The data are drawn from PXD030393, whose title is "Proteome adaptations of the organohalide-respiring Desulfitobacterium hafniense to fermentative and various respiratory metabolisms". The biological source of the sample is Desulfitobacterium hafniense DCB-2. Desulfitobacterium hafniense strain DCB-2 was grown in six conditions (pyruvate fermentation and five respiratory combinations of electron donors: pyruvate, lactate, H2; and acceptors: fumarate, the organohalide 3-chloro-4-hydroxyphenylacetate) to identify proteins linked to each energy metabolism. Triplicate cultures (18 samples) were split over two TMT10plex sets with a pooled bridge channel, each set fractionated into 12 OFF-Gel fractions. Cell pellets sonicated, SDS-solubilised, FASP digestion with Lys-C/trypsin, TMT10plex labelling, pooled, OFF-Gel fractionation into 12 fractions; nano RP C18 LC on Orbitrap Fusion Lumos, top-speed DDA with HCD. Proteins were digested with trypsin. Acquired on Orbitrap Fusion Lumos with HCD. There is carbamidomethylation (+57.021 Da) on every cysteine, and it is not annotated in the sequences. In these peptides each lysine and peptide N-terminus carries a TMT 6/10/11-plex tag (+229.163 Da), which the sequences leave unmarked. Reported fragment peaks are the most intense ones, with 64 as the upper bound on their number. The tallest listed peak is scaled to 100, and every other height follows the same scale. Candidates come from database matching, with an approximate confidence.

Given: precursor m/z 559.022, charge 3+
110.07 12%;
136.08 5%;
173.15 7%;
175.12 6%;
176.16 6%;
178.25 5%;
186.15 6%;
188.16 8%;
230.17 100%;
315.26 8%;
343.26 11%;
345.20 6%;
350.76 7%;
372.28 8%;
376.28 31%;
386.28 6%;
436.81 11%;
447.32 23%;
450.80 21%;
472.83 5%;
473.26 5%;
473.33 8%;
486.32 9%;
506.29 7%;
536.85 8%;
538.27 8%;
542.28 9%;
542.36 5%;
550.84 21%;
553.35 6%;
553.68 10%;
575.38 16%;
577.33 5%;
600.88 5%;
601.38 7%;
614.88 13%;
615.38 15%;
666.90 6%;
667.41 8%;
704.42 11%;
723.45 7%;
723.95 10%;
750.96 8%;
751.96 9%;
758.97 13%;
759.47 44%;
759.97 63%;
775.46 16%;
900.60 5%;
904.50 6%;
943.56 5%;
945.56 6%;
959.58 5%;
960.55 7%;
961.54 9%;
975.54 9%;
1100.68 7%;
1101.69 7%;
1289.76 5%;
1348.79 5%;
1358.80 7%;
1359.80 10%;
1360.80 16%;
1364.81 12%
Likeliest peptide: LKAEAEQAK - high
Modifications: only the fixed ones | Chemical formula: C66[13C]12H134N15[15N]3O21 | Calculated monoisotopic mass: 1674.0285 Da | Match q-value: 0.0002 | Species: Desulfitobacterium hafniense
Fragment ions:
110.07 12% = ?;
136.08 5% = ?;
173.15 7% = ?;
175.12 6% = ?;
176.16 6% = ?;
178.25 5% = ?;
186.15 6% = ?;
188.16 8% = ?;
230.17 100% = cleaved tag;
315.26 8% = a1;
343.26 11% = b1;
345.20 6% = ?;
350.76 7% = b2^2;
372.28 8% = ?;
376.28 31% = y1;
386.28 6% = b3^2;
436.81 11% = ?;
447.32 23% = y2;
450.80 21% = b4^2;
472.83 5% = ?;
473.26 5% = ?;
473.33 8% = ?;
486.32 9% = b5^2;
506.29 7% = ?;
536.85 8% = ?;
538.27 8% = ?;
542.28 9% = ?;
542.36 5% = ?;
550.84 21% = b6^2;
553.35 6% = prec-NH3^3;
553.68 10% = prec-NH3^3 13C;
575.38 16% = y3;
577.33 5% = ?;
600.88 5% = ?;
601.38 7% = ?;
614.88 13% = b7^2;
615.38 15% = b7^2 13C;
666.90 6% = y8^2;
667.41 8% = y8^2 13C;
704.42 11% = y4;
723.45 7% = ?;
723.95 10% = ?;
750.96 8% = ?;
751.96 9% = ?;
758.97 13% = ?;
759.47 44% = ?;
759.97 63% = ?;
775.46 16% = y5;
900.60 5% = b4;
904.50 6% = y6;
943.56 5% = ?;
945.56 6% = ?;
959.58 5% = ?;
960.55 7% = ?;
961.54 9% = ?;
975.54 9% = y7;
1100.68 7% = b6;
1101.69 7% = b6 13C;
1289.76 5% = ?;
1348.79 5% = ?;
1358.80 7% = ?;
1359.80 10% = ?;
1360.80 16% = ?;
1364.81 12% = ?